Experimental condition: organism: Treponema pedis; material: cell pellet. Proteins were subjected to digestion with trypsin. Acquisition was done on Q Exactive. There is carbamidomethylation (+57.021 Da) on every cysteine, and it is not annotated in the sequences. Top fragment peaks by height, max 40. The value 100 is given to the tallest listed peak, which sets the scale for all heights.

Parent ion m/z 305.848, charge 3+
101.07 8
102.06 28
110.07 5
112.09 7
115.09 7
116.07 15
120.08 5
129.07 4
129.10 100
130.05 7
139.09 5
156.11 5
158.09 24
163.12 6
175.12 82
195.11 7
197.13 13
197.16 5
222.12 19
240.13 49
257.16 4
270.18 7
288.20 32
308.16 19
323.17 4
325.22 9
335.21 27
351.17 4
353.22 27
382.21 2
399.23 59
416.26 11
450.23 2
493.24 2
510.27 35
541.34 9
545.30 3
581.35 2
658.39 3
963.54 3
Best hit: KELEQLR
Confidence in the match: uncertain
Other contenders: EKLEQLR (uncertain)
Different peptides fit this precursor.
Observed mass: 914.522 Da
Marked peaks (top candidate): 175.12 (y1), 288.20 (y2), 416.26 (y3), 545.30 (y4), 658.39 (y5), 158.09 (y1-17), 399.23 (y3-17), 240.13 (b2-18), 353.22 (b3-18), 101.07 (imm Q), 102.06 (imm E), 112.09 (imm R-17)